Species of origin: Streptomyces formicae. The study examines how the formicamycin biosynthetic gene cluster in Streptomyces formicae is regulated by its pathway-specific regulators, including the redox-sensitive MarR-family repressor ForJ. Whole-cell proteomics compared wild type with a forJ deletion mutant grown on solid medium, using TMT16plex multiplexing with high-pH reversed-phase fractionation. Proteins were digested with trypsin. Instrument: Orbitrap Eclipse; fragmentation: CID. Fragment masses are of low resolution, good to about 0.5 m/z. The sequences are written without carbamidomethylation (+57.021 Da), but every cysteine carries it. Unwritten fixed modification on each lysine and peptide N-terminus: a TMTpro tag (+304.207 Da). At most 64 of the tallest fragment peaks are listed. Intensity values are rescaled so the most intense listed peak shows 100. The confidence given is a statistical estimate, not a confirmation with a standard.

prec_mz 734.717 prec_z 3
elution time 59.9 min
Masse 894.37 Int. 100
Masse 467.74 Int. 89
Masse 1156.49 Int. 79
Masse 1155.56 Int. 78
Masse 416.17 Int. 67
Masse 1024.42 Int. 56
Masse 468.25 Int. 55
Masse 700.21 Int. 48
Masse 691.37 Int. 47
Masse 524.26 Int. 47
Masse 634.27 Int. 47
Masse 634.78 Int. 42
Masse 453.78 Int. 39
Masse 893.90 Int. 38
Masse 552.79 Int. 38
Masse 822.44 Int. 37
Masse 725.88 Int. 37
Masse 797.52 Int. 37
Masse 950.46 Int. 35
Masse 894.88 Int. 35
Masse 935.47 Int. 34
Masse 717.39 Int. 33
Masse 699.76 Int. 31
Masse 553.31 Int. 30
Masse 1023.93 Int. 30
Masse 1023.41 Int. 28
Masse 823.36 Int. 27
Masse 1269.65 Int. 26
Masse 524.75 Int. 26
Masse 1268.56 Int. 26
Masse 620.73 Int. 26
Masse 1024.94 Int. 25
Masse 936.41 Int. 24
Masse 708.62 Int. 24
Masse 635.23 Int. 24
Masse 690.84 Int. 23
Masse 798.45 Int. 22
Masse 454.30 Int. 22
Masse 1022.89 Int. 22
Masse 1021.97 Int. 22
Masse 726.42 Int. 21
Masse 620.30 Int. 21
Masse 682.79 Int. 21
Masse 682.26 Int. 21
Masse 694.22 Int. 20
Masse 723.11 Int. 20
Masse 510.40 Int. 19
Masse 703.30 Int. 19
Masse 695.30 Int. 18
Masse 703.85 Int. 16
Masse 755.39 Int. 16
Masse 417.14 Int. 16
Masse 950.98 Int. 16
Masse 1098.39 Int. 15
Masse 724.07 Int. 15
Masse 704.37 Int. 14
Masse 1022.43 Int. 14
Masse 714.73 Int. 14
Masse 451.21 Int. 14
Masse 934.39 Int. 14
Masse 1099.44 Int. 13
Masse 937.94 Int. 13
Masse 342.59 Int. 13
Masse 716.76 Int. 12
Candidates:
- HQGGLHLGYIQYDSPGR - 99%
Formula: C92[13C]7H149N27[15N]2O28
Theoretical neutral mass: 2201.1302 Da
Taxon: Streptomyces formicae
Residues whose order the peaks leave open: H1-L5, Y12-D13, P15-R17
Assigned peaks:
- y4, 416.17
- y6, 694.22
- y7, 822.44
- y8, 935.47
- y8^2+, 468.25
- y9, 1098.39
- y10, 1155.56
- y11, 1268.56
- y12^2+, 703.30
- b5, 797.52
- b6, 934.39
- b6^2+, 467.74
- b7^2+, 524.26
- b8^2+, 552.79
- b9^2+, 634.27
- b10^2+, 691.37
- b11^2+, 755.39
- b13^2+, 894.37
- b14^2+, 937.94
- y4 isotope, 417.14
- b5 isotope, 798.45
- y8 isotope, 936.41